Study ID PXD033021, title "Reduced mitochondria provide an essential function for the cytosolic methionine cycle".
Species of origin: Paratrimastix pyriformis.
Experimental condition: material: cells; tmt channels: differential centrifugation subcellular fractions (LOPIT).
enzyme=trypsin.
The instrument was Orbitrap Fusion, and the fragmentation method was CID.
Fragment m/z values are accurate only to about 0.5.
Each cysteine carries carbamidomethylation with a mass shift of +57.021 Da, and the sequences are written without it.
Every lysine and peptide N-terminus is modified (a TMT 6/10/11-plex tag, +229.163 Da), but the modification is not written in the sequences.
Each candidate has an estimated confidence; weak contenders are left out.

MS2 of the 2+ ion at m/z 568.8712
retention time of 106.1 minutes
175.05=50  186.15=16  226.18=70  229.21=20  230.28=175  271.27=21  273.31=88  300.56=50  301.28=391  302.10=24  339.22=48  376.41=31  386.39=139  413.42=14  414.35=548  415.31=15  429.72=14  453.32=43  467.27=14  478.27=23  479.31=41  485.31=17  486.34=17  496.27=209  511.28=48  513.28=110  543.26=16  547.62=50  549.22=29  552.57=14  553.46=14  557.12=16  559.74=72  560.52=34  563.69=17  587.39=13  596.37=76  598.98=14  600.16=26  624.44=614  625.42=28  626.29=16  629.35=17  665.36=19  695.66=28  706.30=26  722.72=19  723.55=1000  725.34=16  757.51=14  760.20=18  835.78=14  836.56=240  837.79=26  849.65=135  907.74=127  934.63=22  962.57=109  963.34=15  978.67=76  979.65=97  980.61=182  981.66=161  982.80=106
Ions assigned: [(175.05, "y1 +R"), (513.28, "y4 +PQL"), (723.55, "y6 +PI"), (836.56, "y7 +L"), (301.28, "b1 +A"), (414.35, "b2 +L"), (511.28, "b3 +P"), (624.44, "b4 +I"), (849.65, "b6 +PQ"), (962.57, "b7 +L"), (271.27, "y2-17"), (496.27, "y4-17"), (706.30, "y6-17"), (273.31, "a1"), (386.39, "a2"), (596.37, "a4"), (934.63, "a7"), (415.31, "b2+i"), (625.42, "b4+i")]
Top hit: ALPIPQLR
Probability: 0.99
Next best: -
PTMs: only the fixed ones; Elemental formula: C50[13C]4H94N13[15N]O12; Theoretical neutral mass: 1135.7280 Da; Precursor mass error: -0.2 ppm; Explained intensity: 67%; Cleavages seen: 6 of 7; Protein match: CoA-binding domain protein (PAPYR_3934, A0ABQ8UM43); Location: 89-96; Organism: Paratrimastix pyriformis